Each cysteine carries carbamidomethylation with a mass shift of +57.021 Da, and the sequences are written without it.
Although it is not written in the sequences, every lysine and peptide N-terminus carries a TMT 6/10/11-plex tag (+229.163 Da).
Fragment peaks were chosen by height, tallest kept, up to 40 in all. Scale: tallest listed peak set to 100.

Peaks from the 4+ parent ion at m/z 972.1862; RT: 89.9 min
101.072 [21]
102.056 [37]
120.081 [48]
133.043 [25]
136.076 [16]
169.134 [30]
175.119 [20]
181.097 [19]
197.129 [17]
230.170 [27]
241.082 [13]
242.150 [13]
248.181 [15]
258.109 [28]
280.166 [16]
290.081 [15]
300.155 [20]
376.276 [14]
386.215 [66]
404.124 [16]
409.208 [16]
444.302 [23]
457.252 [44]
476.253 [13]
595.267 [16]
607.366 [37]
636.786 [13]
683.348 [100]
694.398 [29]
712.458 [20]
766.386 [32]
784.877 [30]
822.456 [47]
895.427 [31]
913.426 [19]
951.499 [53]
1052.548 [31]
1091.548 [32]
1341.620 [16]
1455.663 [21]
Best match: LTYSQETCENLQEMLGELFT[+79.9663]PVET[+79.9663]PEAPNR (confidence 0.99)
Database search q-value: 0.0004
Protein: Syntaxin-binding protein 5 (Stxbp5, Q8K400)
Taxon: Mus musculus
Measured neutral mass: 3884.716 Da
Ion assignments:
683.35,y6
386.22,y3
951.50,b6
120.08,imm F
822.46,b5
457.25,y4
102.06,imm E
607.37,b3
766.39,y7-H3PO4
1091.55,y10-H3PO4
895.43,y8-H3PO4
1052.55,b7
169.13,internal PV-CO
694.40,b4
258.11,internal QE
230.17,tag ion
133.04,imm C(cam)
444.30,b2
101.07,imm Q
1455.66,b10
300.16,internal LGE
175.12,y1
197.13,internal PV
595.27,y10++
404.12,internal CEN
1341.62,b9
136.08,imm Y
290.08,internal CE
636.79,y11-H3PO4++
242.15,internal LQ

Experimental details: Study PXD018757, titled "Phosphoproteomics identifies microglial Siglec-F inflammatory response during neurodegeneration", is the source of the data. Species: Mus musculus. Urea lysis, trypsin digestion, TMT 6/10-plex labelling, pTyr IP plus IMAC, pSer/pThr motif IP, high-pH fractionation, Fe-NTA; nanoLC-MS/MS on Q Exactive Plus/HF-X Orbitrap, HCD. Conditions of this sample: method: TMT labelled, phosphopeptide enrichment, LC-MS/MS. Proteins were proteolysed with trypsin. Which fragmentation method? HCD.